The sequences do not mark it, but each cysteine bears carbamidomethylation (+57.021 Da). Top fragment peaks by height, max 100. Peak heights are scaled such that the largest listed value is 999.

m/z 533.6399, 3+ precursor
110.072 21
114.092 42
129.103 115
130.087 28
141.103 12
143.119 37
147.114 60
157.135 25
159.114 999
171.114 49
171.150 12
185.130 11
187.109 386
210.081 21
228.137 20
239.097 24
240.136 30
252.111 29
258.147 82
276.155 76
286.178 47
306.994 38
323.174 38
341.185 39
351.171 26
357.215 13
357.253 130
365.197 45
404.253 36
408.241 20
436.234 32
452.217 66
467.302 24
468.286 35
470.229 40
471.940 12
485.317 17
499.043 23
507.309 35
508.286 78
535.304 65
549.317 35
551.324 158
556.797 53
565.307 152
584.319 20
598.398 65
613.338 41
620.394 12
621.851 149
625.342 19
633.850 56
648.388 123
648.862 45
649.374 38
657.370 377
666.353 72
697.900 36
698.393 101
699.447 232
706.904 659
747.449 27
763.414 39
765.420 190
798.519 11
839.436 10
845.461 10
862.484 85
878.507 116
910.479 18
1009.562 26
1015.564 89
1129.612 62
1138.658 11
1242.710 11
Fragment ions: 110.07 (imm H), 129.10 (y1-H2O), 130.09 (y1-NH3), 143.12 (VA-CO internal), 147.11 (y1), 157.14 (AI-CO internal), 159.11 (a2), 171.11 (VA internal), 185.13 (AI internal), 187.11 (b2), 228.14 (IN internal), 252.11 (NH internal), 258.15 (y2-H2O), 276.16 (y2), 286.18 (b3), 357.22 (b4), 365.20 (INH internal), 404.25 (y3), 436.23 (AINH internal), 508.29 (y8 2+), 551.32 (y4), 556.80 (y9-NH3 2+), 565.31 (y9 2+), 613.34 (y10-NH3 2+), 621.85 (y10 2+), 648.86 (y11-NH3 2+), 657.37 (y11 2+), 666.35 (y5), 697.90 (y12-H2O 2+), 698.39 (y12-NH3 2+), 706.90 (y12 2+), 765.42 (y6), 878.51 (y7), 1015.56 (y8), 1129.61 (y9)
First choice: SVVAINHIVDFKEK
Assignment confidence: near certain
Modified residues: none; Chemical formula: C73H119N19O21; Calculated mass: 1597.8828 Da; Bonds covered: 12 of 13

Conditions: Species sampled: Homo sapiens. Acquired with HCD fragmentation.